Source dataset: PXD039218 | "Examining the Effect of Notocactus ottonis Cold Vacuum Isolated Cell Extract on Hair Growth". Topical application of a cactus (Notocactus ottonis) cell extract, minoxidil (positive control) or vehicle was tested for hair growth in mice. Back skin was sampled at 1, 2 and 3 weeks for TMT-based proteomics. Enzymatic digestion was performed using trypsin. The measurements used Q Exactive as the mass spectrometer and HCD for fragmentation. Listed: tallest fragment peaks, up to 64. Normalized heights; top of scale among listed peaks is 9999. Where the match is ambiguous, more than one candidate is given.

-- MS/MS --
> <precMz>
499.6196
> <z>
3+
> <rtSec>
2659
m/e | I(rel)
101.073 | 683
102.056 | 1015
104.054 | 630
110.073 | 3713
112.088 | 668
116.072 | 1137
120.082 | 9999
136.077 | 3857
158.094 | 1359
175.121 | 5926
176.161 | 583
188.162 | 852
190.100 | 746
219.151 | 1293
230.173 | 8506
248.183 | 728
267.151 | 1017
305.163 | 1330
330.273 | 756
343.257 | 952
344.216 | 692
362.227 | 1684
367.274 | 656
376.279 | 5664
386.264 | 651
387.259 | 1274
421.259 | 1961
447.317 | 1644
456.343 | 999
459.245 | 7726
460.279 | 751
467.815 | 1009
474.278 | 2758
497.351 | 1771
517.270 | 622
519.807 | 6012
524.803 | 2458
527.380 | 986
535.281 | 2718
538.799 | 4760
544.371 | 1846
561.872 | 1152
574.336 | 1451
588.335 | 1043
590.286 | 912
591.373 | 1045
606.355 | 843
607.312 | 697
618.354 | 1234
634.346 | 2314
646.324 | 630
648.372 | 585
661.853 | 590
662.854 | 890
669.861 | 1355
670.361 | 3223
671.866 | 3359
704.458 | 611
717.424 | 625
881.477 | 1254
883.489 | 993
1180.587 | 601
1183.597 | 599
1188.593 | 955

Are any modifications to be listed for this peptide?
Yes, the peptide bears a TMT 6/10/11-plex tag on the N-terminus, deamidation on N3 and a TMT 6/10/11-plex tag on K5.

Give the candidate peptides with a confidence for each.
[+229.1629]-GGN[+0.9840]MK[+229.1629]EVFR
How sure: confident

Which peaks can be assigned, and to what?
| m/z | ion |
|---|---|
| 102.056 | imm. E |
| 104.054 | imm. M |
| 112.088 | imm. R-NH3 |
| 120.082 | imm. F |
| 158.094 | y1-NH3 |
| 175.121 | y1 |
| 230.173 | cleaved tag |
| 305.163 | y2-NH3 |
| 344.216 | b2 |
| 421.259 | y3 |
| 459.245 | b3 |
| 474.278 | b5++ |
| 519.807 | y6++ |
| 538.799 | b6++ |
| 588.335 | b7++ |
| 590.286 | b4 |
| 618.354 | MK[+229.1629]E internal |
| 717.424 | MK[+229.1629]EV internal |

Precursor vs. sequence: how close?
Referenced to the computed m/z of 499.6147, the error is +9.8 ppm.

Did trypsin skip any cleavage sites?
missed=1; after K5.